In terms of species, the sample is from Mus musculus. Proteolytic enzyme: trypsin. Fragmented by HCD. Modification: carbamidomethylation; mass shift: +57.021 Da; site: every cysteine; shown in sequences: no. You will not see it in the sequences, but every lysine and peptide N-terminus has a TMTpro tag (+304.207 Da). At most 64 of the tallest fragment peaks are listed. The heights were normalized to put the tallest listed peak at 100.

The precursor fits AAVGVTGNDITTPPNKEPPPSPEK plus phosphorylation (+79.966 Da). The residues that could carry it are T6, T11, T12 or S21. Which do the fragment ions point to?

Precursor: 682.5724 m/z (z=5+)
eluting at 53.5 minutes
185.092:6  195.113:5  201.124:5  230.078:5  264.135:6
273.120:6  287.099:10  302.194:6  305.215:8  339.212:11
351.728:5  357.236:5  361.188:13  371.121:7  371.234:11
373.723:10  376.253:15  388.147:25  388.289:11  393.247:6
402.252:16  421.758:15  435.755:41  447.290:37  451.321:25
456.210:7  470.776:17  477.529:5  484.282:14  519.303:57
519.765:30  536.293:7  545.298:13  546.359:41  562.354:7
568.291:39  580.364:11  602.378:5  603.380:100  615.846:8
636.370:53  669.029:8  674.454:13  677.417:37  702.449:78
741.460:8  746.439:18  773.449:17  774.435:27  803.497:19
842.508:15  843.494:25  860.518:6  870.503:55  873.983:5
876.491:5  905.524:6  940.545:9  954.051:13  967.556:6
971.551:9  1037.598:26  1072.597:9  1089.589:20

The peptide is AAVGVTGNDITTPPNKEPPPS(+79.97)PEK, with the modification on S21. For y6++ at 519.765, y7++ at 568.291 and y12+++ at 669.029, S21 gives a match and placement on T12 gives none. The fragment evidence, y6++ at 519.765, y7++ at 568.291 and y12+++ at 669.029, agrees with S21 but not with T11. The signal assigned to y6++ at 519.765, y7++ at 568.291 and b9+ at 1089.589 is compatible with S21 and not with T6.

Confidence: very strong
Peak labels: PP internal = 195.113; VT internal = 201.124; ND internal = 230.078; TGN internal = 273.120; GND internal = 287.099; intact tag = 305.215; y3++ = 339.212; y4-H3PO4++ = 373.723; b1+ = 376.253; TGND internal = 388.147; b2+ = 447.290; y1+ = 451.321; y6-H3PO4++ = 470.776; y7-H3PO4++ = 519.303; y6++ = 519.765; b3+ = 546.359; y2-H2O+ = 562.354; y7++ = 568.291; y2+ = 580.364; b4+ = 603.380; y12+++ = 669.029; a5+ = 674.454; y3+ = 677.417; b5+ = 702.449; PPNK internal = 741.460; y4-H3PO4+ = 746.439; PNKE internal = 773.449; b6+ = 803.497; b7-H2O+ = 842.508; y5-H3PO4+ = 843.494; b7+ = 860.518; PPNKE internal = 870.503; y11-H3PO4++ = 905.524; y6-H3PO4+ = 940.545; y12-H3PO4++ = 954.051; PPNKEP internal = 967.556; y7-H3PO4+ = 1037.598; b9+ = 1089.589